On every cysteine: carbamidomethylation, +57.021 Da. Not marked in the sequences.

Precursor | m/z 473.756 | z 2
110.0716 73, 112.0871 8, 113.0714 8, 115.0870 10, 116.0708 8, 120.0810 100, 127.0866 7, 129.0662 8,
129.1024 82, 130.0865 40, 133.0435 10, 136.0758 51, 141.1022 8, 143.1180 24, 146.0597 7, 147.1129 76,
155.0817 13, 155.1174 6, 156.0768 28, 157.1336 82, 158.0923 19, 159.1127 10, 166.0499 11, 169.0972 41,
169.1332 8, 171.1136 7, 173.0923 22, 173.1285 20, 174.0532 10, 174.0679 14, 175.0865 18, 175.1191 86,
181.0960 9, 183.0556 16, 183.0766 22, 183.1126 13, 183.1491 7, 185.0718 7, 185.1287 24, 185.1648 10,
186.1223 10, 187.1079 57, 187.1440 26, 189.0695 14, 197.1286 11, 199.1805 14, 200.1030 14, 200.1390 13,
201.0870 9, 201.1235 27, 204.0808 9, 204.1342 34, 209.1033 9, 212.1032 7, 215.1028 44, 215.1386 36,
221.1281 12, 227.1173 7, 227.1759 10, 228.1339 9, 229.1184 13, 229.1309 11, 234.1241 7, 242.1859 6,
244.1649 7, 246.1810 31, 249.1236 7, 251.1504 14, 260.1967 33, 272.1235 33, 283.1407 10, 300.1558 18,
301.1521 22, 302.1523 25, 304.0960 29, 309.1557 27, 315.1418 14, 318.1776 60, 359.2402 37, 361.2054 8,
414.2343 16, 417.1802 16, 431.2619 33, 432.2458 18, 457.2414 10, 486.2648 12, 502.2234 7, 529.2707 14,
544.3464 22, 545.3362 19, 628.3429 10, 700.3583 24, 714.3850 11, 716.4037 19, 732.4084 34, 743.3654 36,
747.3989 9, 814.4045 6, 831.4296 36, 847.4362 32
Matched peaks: 147.1129 (y1), 204.1342 (y2), 318.1776 (y3), 431.2619 (y4), 544.3464 (y5), 732.4084 (y7), 847.4362 (y8), 215.1028 (b2), 272.1235 (b3), 129.1024 (y1-H2O), 130.0865 (y1-NH3), 186.1223 (y2-H2O), 301.1521 (y3-NH3), 414.2343 (y4-NH3), 187.1079 (a2), 302.1523 (GML internal), 304.0960 (N(deam)GM internal), 417.1802 (N(deam)GML internal)
Peptide call: VN(deam)GMLLNGK 0.99
Molecular formula: C40H71N11O13S

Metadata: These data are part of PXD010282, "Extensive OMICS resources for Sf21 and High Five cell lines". The study covers Spodoptera frugiperda and Trichoplusia ni. Sample details: strain: Sf21; material: cells; extract: tryptic peptides, high pH reversed-phase prefractionated; method: MaxQuant Andromeda peak list, HCD FTMS. Enzyme: trypsin. Fragment peaks have been charge-reduced to 1+ wherever their charge could be determined.